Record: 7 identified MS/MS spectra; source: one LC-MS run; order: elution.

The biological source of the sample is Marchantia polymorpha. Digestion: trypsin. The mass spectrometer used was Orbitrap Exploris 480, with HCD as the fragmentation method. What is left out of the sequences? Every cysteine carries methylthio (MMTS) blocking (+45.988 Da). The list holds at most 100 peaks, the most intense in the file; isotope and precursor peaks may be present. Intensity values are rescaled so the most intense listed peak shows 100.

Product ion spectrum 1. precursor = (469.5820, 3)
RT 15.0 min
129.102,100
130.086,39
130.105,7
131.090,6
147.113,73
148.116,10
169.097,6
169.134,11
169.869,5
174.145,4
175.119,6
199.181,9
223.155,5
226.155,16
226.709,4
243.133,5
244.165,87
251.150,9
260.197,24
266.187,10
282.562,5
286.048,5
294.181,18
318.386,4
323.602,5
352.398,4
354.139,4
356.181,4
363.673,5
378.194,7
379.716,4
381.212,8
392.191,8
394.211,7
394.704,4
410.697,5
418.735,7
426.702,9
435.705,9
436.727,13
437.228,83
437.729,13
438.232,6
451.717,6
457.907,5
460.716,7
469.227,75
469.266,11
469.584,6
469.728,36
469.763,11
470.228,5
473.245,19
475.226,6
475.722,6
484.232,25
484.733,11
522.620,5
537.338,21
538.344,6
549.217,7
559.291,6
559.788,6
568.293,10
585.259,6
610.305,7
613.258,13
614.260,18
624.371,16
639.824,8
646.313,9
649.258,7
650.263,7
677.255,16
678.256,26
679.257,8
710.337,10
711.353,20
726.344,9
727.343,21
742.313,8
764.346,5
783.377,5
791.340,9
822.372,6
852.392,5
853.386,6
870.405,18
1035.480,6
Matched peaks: y1 = 147.113; y2 = 244.165; y5 = 537.338; y6 = 624.371; y14++ = 639.824; b8 = 646.313; b9 = 783.377; b9++ = 392.191; b10 = 870.405; b10++ = 435.705; b11++ = 484.232; y1-H2O = 129.102; y1-NH3 = 130.086; y2-H2O = 226.155; b2-NH3 = 169.097; b10-H2O = 852.392; b10-NH3 = 853.386; b10-H2O++ = 426.702; b11-H2O++ = 475.226; b11-NH3++ = 475.722; p+++ = 469.584; PPV internal = 294.181; SPPV internal = 381.212; y1-H2O isotope = 130.105; y1-NH3 isotope = 131.090; y1 isotope = 148.116; b11++ isotope = 484.733; y5 isotope = 538.344
Potential peptides:
1) KGSAGTSGHSPPVPK - 0.99

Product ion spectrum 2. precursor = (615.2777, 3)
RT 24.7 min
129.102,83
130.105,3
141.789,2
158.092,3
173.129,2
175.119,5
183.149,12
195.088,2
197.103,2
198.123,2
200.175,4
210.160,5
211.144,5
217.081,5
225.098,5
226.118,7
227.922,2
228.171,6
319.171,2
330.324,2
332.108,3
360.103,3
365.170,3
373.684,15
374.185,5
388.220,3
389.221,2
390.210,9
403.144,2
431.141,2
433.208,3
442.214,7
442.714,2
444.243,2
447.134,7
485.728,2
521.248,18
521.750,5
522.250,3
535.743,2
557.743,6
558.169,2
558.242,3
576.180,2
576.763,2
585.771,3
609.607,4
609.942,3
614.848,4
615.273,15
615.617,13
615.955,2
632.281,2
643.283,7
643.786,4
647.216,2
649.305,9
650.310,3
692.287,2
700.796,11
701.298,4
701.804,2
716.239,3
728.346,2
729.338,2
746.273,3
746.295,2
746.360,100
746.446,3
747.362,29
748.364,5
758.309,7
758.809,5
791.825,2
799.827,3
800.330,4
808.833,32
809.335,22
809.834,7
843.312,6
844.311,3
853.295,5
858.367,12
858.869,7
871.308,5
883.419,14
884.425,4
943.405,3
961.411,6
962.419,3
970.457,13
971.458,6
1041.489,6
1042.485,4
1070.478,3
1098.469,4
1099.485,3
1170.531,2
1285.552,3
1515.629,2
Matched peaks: y1 = 175.119; y3 = 319.171; y4 = 390.210; y5 = 521.248; y6 = 649.305; y7 = 746.360; y7++ = 373.684; y8 = 883.419; y8++ = 442.214; y9 = 970.457; y9++ = 485.728; y10 = 1041.489; y11 = 1170.531; y11++ = 585.771; y12 = 1285.552; y12++ = 643.283; y13++ = 700.796; y14++ = 758.309; y15++ = 808.833; y16++ = 858.367; b2 = 228.171; b4 = 444.243; b9 = 961.411; b10 = 1098.469; y1-NH3 = 158.092; y6-NH3 = 632.281; y7-H2O = 728.346; y7-NH3 = 729.338; y7-NH3++ = 365.170; y8-H2O++ = 433.208; y11-H2O++ = 576.763; y13-NH3++ = 692.287; y15-H2O++ = 799.827; b2-H2O = 210.160; b2-NH3 = 211.144; b9-H2O = 943.405; a2 = 200.175; a10 = 1070.478; p-NH3+++ = 609.607; SH-CO internal = 197.103; PQ-CO internal = 198.123; TD internal = 217.081; SH internal = 225.098; PQ internal = 226.118; TDD internal = 332.108; DDE internal = 360.103; DEAS internal = 403.144; DDEA internal = 431.141; TDDD internal = 447.134; y7++ isotope = 374.185; y8++ isotope = 442.714; y5 isotope = 522.250; p-NH3+++ isotope = 609.942; y12++ isotope = 643.786; y6 isotope = 650.310; y13++ isotope = 701.298; y13++ 2nd isotope = 701.804; y7 isotope = 747.362; y7 2nd isotope = 748.364; y14++ isotope = 758.809; y15-H2O++ isotope = 800.330; y15++ isotope = 809.335; y15++ 2nd isotope = 809.834; y16++ isotope = 858.869; y8 isotope = 884.425; b9 isotope = 962.419; y9 isotope = 971.458; y10 isotope = 1042.485
Potential peptides:
1) KVTDDDEASHPQMAGSR - 0.99

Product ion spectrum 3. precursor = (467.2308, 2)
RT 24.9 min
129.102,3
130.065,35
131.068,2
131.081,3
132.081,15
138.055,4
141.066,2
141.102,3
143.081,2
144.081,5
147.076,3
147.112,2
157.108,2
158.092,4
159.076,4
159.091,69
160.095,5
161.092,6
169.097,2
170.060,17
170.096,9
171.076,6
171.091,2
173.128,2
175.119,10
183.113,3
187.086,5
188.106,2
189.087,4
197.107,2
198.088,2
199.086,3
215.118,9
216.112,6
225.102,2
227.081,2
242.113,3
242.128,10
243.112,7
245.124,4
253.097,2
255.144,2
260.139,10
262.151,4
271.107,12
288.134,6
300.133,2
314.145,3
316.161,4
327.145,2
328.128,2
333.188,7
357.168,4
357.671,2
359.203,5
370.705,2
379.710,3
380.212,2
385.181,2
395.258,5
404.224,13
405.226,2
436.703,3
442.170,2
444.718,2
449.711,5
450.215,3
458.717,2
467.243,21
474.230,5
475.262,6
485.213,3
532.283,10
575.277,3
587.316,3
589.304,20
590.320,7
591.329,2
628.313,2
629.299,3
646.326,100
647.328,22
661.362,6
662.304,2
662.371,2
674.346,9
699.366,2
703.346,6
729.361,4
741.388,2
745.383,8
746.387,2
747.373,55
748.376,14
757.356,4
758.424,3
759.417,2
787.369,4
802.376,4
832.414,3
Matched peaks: y1 = 175.119; y3 = 359.203; y4 = 474.230; y5 = 587.316; y6 = 674.346; y7 = 745.383; y8 = 832.414; b2 = 189.087; b7 = 662.304; y1-H2O = 157.108; y1-NH3 = 158.092; y2-NH3 = 255.144; b2-H2O = 171.076; b3-H2O = 242.113; a2 = 161.092; p-NH3++ = 458.717; y7 isotope = 746.387
Potential peptides:
1) TSASIDSPR - 0.90

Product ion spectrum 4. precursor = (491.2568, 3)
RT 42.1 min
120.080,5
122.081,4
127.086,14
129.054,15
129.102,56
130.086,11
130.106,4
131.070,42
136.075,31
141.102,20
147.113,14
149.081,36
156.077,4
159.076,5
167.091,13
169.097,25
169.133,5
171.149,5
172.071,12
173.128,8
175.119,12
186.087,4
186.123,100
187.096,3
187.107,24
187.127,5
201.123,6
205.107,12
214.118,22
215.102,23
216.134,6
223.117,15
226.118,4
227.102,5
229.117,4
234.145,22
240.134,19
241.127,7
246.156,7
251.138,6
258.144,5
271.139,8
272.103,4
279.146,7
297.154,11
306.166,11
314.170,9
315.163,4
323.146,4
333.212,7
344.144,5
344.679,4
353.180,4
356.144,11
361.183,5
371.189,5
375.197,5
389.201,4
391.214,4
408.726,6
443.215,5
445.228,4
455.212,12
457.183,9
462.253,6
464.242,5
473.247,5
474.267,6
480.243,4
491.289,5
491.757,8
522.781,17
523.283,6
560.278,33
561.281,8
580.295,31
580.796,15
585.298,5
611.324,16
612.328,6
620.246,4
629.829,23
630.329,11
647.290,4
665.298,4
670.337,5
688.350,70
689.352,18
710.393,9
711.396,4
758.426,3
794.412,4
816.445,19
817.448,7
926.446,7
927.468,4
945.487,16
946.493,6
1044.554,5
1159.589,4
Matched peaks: y1 = 147.113; y2 = 234.145; y3 = 333.212; y4 = 462.253; y6 = 688.350; y6++ = 344.679; y7 = 816.445; y7++ = 408.726; y8 = 945.487; y8++ = 473.247; y9 = 1044.554; y9++ = 522.781; y10 = 1159.589; y10++ = 580.295; y11++ = 629.829; b2 = 214.118; y1-H2O = 129.102; y1-NH3 = 130.086; y2-H2O = 216.134; y4-NH3 = 445.228; y4-NH3++ = 223.117; y6-H2O = 670.337; y8-H2O = 927.468; y8-H2O++ = 464.242; a2 = 186.123; VVD internal = 314.170; DVE internal = 344.144; PEE internal = 356.144; VDVE internal = 443.215; PEEV internal = 455.212; y1-H2O isotope = 130.106; a2 isotope = 187.127; y9++ isotope = 523.283; y10++ isotope = 580.796; y11++ isotope = 630.329; y6 isotope = 689.352; y7 isotope = 817.448; y8 isotope = 946.493
Potential peptides:
1) NVVDVEKPEEVSK - 0.99

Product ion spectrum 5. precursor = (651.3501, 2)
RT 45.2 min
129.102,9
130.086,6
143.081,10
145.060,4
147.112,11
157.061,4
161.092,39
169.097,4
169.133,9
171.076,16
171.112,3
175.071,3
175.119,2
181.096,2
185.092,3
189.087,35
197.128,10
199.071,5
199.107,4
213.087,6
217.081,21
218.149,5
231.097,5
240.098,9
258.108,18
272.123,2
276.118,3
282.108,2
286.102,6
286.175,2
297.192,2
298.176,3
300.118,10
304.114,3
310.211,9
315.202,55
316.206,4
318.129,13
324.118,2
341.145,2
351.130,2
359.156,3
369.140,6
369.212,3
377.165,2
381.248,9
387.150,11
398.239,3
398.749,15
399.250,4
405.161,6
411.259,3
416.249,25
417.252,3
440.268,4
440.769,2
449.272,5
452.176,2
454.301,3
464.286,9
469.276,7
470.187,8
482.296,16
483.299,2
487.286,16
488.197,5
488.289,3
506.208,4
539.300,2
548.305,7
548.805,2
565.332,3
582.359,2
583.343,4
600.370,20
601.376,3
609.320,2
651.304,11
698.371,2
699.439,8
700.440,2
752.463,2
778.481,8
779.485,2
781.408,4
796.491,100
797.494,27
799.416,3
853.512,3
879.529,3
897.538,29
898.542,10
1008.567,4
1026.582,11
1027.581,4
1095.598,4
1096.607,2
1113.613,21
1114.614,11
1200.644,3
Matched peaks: y1 = 147.112; y2 = 218.149; y3 = 315.202; y4 = 416.249; y5 = 487.286; y6 = 600.370; y7 = 699.439; y8 = 796.491; y8++ = 398.749; y9 = 897.538; y9++ = 449.272; y10 = 1026.582; y11 = 1113.613; y12 = 1200.644; b2 = 189.087; b3 = 276.118; b4 = 405.161; b5 = 506.208; y1-H2O = 129.102; y1-NH3 = 130.086; y3-H2O = 297.192; y3-NH3 = 298.176; y4-H2O = 398.239; y5-H2O = 469.276; y6-H2O = 582.359; y6-NH3 = 583.343; y8-H2O = 778.481; y9-H2O = 879.529; y9-H2O++ = 440.268; y10-H2O = 1008.567; y11-H2O = 1095.598; y11-H2O++ = 548.305; b2-H2O = 171.076; b3-H2O = 258.108; b4-H2O = 387.150; b5-H2O = 488.197; a2 = 161.092; a4 = 377.165; SS-H2O internal = 157.061; PA internal = 169.097; PV-CO internal = 169.133; TP-CO internal = 171.112; SS internal = 175.071; TP-H2O internal = 181.096; PV internal = 197.128; SE-H2O internal = 199.071; TP internal = 199.107; ET-H2O internal = 213.087; SE internal = 217.081; ET internal = 231.097; SSE-H2O internal = 286.102; LAT internal = 286.175; SET-H2O internal = 300.118; SSE internal = 304.114; PVL internal = 310.211; SET internal = 318.129; PVLA internal = 381.248; TPVL internal = 411.259; PVLAT internal = 482.296; y3 isotope = 316.206; y8++ isotope = 399.250; y4 isotope = 417.252; y9-H2O++ isotope = 440.769; PVLAT internal isotope = 483.299; y5 isotope = 488.289; y11-H2O++ isotope = 548.805; y6 isotope = 601.376; y7 isotope = 700.440; y8-H2O isotope = 779.485; y8 isotope = 797.494; y9 isotope = 898.542; y10 isotope = 1027.581; y11-H2O isotope = 1096.607; y11 isotope = 1114.614
Potential peptides:
1) TSSETPVLATPAK - 0.99

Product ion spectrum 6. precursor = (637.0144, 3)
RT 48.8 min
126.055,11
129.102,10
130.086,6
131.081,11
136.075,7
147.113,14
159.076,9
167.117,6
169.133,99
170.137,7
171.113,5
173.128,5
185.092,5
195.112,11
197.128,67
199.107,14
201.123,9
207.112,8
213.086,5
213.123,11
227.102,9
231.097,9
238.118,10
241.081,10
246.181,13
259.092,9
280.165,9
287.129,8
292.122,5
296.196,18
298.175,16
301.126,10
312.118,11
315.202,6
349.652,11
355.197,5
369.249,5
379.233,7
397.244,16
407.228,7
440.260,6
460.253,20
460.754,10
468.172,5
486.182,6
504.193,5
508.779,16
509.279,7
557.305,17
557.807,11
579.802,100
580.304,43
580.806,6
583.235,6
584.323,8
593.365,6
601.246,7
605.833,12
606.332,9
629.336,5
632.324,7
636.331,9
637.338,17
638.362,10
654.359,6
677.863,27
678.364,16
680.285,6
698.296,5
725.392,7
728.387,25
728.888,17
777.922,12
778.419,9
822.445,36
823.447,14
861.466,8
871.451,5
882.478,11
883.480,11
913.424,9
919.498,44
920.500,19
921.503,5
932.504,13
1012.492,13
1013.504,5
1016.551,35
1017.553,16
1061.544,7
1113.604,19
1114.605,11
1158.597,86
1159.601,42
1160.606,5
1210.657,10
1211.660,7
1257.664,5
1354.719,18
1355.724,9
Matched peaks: y1 = 147.113; y2 = 246.181; y5 = 632.324; y7 = 861.466; y8 = 932.504; y9 = 1061.544; y10 = 1158.597; y10++ = 579.802; y11 = 1257.664; y11++ = 629.336; y12 = 1354.719; y12++ = 677.863; y13++ = 728.387; y14++ = 777.922; y16+++ = 584.323; y17++ = 919.498; b2 = 159.076; b4 = 355.197; y1-H2O = 129.102; y1-NH3 = 130.086; b3-H2O = 238.118; a2 = 131.081; VTP-H2O internal = 280.165; PVV internal = 296.196; VTP internal = 298.175; PVVT internal = 397.244; PVVTPV internal = 593.365; y10++ isotope = 580.304; y10++ 2nd isotope = 580.806; y12++ isotope = 678.364; y13++ isotope = 728.888; y14++ isotope = 778.419; y10 isotope = 1159.601; y10 2nd isotope = 1160.606; y12 isotope = 1355.724
Potential peptides:
1) ASPVVTPVPEATKQEEVK - 0.99
Probably co-isolated: EEASSPPPPPPPSPTPAPR [z=3] - b2 = 259.092; y4 = 440.260; b5 = 504.193; b6 = 601.246; y6 = 638.362; b7 = 698.296; y7 = 725.392; y8 = 822.445; y10 = 1016.551; y11 = 1113.604; y12 = 1210.657

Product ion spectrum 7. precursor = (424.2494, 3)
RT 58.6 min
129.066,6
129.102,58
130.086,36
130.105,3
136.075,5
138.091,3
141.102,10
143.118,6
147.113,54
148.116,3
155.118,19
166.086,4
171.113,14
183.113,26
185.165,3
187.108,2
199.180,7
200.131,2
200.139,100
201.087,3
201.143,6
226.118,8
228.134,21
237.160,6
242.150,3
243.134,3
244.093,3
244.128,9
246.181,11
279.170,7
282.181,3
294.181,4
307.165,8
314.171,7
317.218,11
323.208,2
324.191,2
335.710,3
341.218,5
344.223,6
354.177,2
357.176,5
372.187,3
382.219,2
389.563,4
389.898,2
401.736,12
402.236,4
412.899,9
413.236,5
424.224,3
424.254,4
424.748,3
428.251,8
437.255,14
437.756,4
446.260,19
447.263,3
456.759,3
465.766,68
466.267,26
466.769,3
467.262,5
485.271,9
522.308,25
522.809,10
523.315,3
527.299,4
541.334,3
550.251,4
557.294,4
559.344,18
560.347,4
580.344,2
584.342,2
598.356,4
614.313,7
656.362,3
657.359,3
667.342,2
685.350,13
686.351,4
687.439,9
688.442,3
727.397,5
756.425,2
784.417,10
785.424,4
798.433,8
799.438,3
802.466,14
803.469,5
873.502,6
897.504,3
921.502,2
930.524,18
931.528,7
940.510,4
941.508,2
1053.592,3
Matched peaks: y1 = 147.113; y2 = 246.181; y3 = 317.218; y4 = 446.260; y5 = 559.344; y6 = 687.439; y6++ = 344.223; y7 = 802.466; y7++ = 401.736; y8 = 873.502; y8++ = 437.255; y9 = 930.524; y9++ = 465.766; y10++ = 522.308; b2 = 228.134; b3 = 341.218; y1-H2O = 129.102; y1-NH3 = 130.086; y4-H2O = 428.251; y5-H2O = 541.334; y6-NH3++ = 335.710; y9-H2O++ = 456.759; b3-H2O = 323.208; b3-NH3 = 324.191; a2 = 200.139; GA internal = 129.066; LG-CO internal = 143.118; LG internal = 171.113; EA internal = 201.087; LGA internal = 242.150; IE internal = 243.134; GAD internal = 244.093; DK internal = 244.128; IEA internal = 314.171; LGAD internal = 357.176; GADK internal = 372.187; IEAV internal = 413.236; y1-H2O isotope = 130.105; y1 isotope = 148.116; a2 isotope = 201.143; y7++ isotope = 402.236; y8++ isotope = 437.756; y4 isotope = 447.263; y9++ isotope = 466.267; y9++ 2nd isotope = 466.769; y10++ isotope = 522.809; y10++ 2nd isotope = 523.315; y5 isotope = 560.347; y6 isotope = 688.442; y7 isotope = 803.469; y9 isotope = 931.528
Potential peptides:
1) NLLGADKIEAVK - 0.99